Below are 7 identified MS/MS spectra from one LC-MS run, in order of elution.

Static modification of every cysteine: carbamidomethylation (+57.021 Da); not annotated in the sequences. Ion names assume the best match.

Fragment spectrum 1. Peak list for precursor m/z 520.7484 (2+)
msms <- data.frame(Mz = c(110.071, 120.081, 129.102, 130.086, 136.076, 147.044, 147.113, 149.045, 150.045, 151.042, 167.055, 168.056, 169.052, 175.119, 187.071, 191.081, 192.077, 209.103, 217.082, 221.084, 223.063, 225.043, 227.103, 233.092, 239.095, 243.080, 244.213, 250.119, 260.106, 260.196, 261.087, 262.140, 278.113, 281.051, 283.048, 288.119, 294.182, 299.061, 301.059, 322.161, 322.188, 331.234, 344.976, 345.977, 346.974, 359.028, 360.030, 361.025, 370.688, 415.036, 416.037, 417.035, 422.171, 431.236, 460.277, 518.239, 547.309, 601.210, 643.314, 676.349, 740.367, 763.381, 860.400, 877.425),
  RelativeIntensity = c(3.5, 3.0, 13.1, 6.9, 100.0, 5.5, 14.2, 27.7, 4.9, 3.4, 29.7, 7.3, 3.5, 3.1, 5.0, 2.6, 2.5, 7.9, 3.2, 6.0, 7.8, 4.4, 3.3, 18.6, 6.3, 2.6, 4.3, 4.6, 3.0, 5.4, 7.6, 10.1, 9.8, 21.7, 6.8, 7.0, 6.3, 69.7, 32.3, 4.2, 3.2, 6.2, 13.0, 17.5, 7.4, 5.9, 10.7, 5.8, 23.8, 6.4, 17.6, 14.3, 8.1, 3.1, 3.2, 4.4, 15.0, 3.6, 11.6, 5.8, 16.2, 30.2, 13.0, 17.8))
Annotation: 147.11 -> y1, 260.20 -> y2, 331.23 -> y3, 460.28 -> y4, 547.31 -> y5, 676.35 -> y6, 763.38 -> y7, 877.43 -> y8, 278.11 -> b2, 129.10 -> y1-H2O, 130.09 -> y1-NH3, 860.40 -> y8-NH3, 260.11 -> b2-H2O, 261.09 -> b2-NH3, 250.12 -> a2, 288.12 -> internal SEA, 136.08 -> imm(Y)
Rank 1: YNSESEALK
Certainty: almost certain
Elemental formula: C44H69N11O18; Calculated mass: 1039.4822 Da; Explained intensity: 35%; Bonds covered: 8 of 8; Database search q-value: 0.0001

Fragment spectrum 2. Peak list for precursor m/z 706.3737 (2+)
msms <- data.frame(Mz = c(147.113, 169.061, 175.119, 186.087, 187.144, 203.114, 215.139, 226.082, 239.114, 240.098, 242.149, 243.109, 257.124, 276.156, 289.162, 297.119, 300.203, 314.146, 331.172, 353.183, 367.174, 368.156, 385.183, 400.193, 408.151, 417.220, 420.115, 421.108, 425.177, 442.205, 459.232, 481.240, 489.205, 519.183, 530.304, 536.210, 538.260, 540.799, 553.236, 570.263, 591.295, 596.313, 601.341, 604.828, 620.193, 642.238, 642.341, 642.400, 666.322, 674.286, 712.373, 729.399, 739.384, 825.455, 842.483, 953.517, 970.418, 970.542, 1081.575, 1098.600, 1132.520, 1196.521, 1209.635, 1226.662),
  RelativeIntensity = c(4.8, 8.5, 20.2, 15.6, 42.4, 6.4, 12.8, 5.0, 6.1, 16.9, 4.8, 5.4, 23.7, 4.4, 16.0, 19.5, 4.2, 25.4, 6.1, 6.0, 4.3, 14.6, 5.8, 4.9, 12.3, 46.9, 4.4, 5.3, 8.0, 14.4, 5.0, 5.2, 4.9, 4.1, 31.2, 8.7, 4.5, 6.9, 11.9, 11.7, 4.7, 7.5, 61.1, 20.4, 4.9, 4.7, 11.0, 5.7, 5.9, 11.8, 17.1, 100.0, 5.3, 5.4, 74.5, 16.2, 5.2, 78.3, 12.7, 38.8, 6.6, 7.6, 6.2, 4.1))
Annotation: 175.12 -> y1, 289.16 -> y2, 417.22 -> y3, 530.30 -> y4, 601.34 -> y5, 729.40 -> y6, 842.48 -> y7, 970.54 -> y8, 1098.60 -> y9, 1226.66 -> y10, 186.09 -> b2, 314.15 -> b3, 442.21 -> b4, 570.26 -> b5, 400.19 -> y3-NH3, 712.37 -> y6-NH3, 825.46 -> y7-NH3, 953.52 -> y8-NH3, 1081.58 -> y9-NH3, 1209.64 -> y10-NH3, 169.06 -> b2-NH3, 297.12 -> b3-NH3, 425.18 -> b4-NH3, 553.24 -> b5-NH3, 666.32 -> b6-NH3, 242.15 -> internal QI, 243.11 -> internal NQ, 257.12 -> internal QQ, 385.18 -> internal QQQ
Rank 1: ANQQQIQAIQNR
Certainty: almost certain
Elemental formula: C57H98N22O20; Calculated mass: 1410.7328 Da; Explained intensity: 70%; Bonds covered: 10 of 11; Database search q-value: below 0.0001

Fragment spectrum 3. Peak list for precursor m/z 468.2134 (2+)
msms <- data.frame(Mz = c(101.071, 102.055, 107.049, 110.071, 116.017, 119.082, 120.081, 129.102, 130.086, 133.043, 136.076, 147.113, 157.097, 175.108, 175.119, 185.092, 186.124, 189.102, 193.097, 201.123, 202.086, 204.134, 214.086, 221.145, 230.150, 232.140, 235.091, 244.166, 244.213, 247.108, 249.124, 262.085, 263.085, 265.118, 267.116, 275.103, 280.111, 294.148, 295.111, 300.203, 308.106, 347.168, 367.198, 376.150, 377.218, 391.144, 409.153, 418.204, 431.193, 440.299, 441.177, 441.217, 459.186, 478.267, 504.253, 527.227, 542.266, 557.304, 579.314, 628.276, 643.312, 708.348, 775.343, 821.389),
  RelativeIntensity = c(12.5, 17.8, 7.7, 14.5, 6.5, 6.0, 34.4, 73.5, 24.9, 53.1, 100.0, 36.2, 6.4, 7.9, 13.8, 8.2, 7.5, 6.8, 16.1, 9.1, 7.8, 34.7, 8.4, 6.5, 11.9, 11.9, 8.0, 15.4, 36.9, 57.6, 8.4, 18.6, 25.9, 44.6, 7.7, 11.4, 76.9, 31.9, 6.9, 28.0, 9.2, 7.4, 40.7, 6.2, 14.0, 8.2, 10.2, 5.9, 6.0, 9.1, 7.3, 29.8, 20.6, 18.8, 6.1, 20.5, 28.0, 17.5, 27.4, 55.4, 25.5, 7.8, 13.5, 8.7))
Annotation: 147.11 -> y1, 294.15 -> y2, 441.22 -> y3, 542.27 -> y4, 643.31 -> y5, 129.10 -> y1-H2O, 130.09 -> y1-NH3, 230.15 -> y2-CH4SO, 377.22 -> y3-CH4SO, 478.27 -> y4-CH4SO, 579.31 -> y5-CH4SO, 275.10 -> b2-H2O, 376.15 -> b3-H2O, 102.06 -> a1, 265.12 -> a2, 120.08 -> imm(F), 136.08 -> imm(Y)
Rank 1: EYTTFM[Oxidation]K
Certainty: almost certain
Elemental formula: C42H62N8O14S; Calculated mass: 934.4106 Da; Explained intensity: 40%; Bonds covered: 5 of 6; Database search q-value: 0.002

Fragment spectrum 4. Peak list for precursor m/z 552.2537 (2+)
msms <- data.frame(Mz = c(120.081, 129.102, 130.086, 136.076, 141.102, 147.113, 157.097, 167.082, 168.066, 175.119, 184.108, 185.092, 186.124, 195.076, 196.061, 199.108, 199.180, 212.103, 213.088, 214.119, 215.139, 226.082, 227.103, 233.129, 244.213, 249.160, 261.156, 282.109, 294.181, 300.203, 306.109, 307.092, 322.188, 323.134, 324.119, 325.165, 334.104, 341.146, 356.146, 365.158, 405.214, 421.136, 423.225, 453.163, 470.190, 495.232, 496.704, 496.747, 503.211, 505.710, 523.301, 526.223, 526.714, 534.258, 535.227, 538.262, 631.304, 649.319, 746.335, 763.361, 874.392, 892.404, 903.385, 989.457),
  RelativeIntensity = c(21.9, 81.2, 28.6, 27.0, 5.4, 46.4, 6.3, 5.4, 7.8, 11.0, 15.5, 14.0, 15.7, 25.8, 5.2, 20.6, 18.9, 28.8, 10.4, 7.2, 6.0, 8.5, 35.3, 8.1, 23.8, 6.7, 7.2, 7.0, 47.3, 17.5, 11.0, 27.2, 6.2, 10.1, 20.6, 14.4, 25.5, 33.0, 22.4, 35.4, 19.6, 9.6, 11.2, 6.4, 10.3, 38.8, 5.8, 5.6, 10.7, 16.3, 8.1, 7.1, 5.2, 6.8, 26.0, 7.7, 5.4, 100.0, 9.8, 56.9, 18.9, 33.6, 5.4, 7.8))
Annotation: 147.11 -> y1, 294.18 -> y2, 423.23 -> y3, 649.32 -> y5, 325.17 -> y5²⁺, 763.36 -> y6, 892.40 -> y7, 989.46 -> y8, 495.23 -> y8²⁺, 212.10 -> b2, 341.15 -> b3, 129.10 -> y1-H2O, 130.09 -> y1-NH3, 405.21 -> y3-H2O, 534.26 -> y4-H2O, 631.30 -> y5-H2O, 746.34 -> y6-NH3, 874.39 -> y7-H2O, 195.08 -> b2-NH3, 323.13 -> b3-H2O, 324.12 -> b3-NH3, 184.11 -> a2, 199.11 -> internal PE-CO, 227.10 -> internal PE, 356.15 -> internal PEE, 470.19 -> internal ENPE, 503.21 -> internal PEEF, 120.08 -> imm(F)
Rank 1: NPENPEEFK
Certainty: almost certain
Elemental formula: C48H70N12O18; Calculated mass: 1102.4931 Da; Explained intensity: 65%; Bonds covered: 7 of 8; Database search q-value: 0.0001

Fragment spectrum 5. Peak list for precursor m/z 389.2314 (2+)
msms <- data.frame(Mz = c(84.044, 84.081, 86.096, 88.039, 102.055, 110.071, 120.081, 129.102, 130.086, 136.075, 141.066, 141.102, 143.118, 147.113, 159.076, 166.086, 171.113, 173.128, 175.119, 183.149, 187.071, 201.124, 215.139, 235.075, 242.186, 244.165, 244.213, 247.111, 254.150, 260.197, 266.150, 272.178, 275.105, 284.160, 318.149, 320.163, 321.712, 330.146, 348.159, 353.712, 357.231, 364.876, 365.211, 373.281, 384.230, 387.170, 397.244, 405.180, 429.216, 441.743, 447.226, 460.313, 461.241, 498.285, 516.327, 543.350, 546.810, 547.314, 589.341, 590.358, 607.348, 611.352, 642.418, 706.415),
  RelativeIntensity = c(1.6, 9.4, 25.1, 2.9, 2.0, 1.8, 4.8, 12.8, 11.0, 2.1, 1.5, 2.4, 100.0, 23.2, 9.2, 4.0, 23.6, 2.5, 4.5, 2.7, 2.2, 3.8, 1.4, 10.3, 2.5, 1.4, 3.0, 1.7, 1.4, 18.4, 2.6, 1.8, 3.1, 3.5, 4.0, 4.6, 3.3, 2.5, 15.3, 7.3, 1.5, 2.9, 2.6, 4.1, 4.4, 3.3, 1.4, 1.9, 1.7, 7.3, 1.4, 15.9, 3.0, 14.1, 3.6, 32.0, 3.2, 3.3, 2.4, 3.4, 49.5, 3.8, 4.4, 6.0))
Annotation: 147.11 -> y1, 260.20 -> y2, 373.28 -> y3, 460.31 -> y4, 607.35 -> y5, 706.42 -> y6, 353.71 -> y6²⁺, 171.11 -> b2, 318.15 -> b3, 405.18 -> b4, 129.10 -> y1-H2O, 130.09 -> y1-NH3, 242.19 -> y2-H2O, 543.35 -> y5-CH4SO, 589.34 -> y5-H2O, 642.42 -> y6-CH4SO, 321.71 -> y6-CH4SO²⁺, 254.15 -> b3-CH4SO, 387.17 -> b4-H2O, 143.12 -> a2, 357.23 -> precursor-CH4SO²⁺, 173.13 -> internal SI-CO, 201.12 -> internal SI, 235.08 -> internal M[Oxidation]S, 247.11 -> internal VM[Oxidation], 330.15 -> internal M[Oxidation]SI-H2O, 348.16 -> internal M[Oxidation]SI, 447.23 -> internal VM[Oxidation]SI, 461.24 -> internal M[Oxidation]SIL, 84.08 -> imm(K-NH3), 86.10 -> imm(L/I)
Rank 1: AVM[Oxidation]SILK
Certainty: almost certain
Elemental formula: C34H64N8O10S; Calculated mass: 776.4466 Da; Explained intensity: 78%; Bonds covered: 6 of 6; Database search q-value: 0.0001

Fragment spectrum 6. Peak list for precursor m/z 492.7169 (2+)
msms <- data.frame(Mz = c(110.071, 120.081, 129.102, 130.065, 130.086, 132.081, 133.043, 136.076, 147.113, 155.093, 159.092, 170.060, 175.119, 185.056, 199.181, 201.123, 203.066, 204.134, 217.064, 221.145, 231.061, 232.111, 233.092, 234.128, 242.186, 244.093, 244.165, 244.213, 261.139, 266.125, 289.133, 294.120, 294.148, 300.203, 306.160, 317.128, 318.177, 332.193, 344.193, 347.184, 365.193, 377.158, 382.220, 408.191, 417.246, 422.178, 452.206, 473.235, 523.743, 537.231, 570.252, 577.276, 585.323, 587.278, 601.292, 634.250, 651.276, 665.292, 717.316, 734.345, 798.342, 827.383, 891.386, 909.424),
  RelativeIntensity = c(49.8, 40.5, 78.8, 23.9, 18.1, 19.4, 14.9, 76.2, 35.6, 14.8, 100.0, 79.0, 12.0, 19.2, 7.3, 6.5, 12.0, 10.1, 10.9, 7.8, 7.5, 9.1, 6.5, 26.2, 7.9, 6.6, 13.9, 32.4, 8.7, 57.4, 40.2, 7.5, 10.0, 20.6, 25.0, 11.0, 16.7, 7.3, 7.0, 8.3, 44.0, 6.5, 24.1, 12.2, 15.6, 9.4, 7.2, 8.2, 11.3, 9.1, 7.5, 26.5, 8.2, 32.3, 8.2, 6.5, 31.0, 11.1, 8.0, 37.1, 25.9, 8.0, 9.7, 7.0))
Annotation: 147.11 -> y1, 294.15 -> y2, 408.19 -> y3, 537.23 -> y4, 651.28 -> y5, 798.34 -> y6, 129.10 -> y1-H2O, 130.09 -> y1-NH3, 344.19 -> y3-CH4SO, 473.24 -> y4-CH4SO, 587.28 -> y5-CH4SO, 634.25 -> y5-NH3, 734.35 -> y6-CH4SO, 306.16 -> a2, 120.08 -> imm(F), 159.09 -> imm(W)
Rank 1: WFNENM[Oxidation]K
Certainty: almost certain
Elemental formula: C44H61N11O13S; Calculated mass: 983.4171 Da; Explained intensity: 36%; Bonds covered: 6 of 6; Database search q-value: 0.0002
Probably co-isolated: DDLKLPEGEM[Oxidation]GQK (3+, m/z 492.57): 231.06 -> b2, 332.19 -> y3, 585.32 -> b5, 665.29 -> y6, 891.39 -> y8

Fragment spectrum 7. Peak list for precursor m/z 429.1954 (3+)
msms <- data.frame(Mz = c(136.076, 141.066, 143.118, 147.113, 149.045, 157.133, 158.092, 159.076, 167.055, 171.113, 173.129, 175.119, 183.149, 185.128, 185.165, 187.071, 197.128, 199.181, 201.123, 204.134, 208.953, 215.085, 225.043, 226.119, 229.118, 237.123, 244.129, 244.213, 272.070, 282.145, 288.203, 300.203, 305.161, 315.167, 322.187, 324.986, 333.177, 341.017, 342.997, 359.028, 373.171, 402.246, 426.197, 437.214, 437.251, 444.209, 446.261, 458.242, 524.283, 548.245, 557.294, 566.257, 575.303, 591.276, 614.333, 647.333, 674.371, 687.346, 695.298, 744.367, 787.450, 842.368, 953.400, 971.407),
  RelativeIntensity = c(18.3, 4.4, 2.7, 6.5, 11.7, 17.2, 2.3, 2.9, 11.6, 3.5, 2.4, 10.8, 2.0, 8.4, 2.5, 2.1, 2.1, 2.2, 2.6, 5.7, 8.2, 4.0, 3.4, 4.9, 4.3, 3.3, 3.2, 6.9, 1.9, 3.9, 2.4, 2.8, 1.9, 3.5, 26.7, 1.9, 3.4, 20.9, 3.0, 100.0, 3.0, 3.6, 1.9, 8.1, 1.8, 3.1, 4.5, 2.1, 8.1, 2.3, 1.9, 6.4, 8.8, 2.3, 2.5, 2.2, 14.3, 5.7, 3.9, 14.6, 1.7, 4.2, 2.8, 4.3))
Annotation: 175.12 -> y1, 322.19 -> y2, 437.21 -> y3, 566.26 -> y4, 695.30 -> y5, 842.37 -> y6, 971.41 -> y7, 187.07 -> b2, 315.17 -> b3, 444.21 -> b4, 591.28 -> b5, 158.09 -> y1-NH3, 305.16 -> y2-NH3, 548.25 -> y4-H2O, 953.40 -> y7-H2O, 426.20 -> b4-H2O, 159.08 -> a2, 373.17 -> internal DKE
Rank 1: ADKEFEEDFR
Certainty: almost certain
Elemental formula: C56H80N14O21; Calculated mass: 1284.5622 Da; Explained intensity: 21%; Bonds covered: 8 of 9; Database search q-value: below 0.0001

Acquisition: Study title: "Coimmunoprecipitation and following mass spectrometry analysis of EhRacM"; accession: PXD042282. Organism: Entamoeba histolytica HM-1:IMSS. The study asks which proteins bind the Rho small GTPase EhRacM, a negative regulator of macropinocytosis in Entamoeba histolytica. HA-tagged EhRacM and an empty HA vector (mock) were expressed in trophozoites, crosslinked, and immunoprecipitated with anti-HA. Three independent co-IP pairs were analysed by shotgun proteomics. Sample details: strain: HM-1:IMSS; material: trophozoites; genotype: HA-EhRacM overexpression; treatment: DSP crosslinking; medium: BIS medium; extract: anti-HA co-immunoprecipitation eluate. The sample was digested using trypsin. Instrument: Orbitrap Fusion Lumos.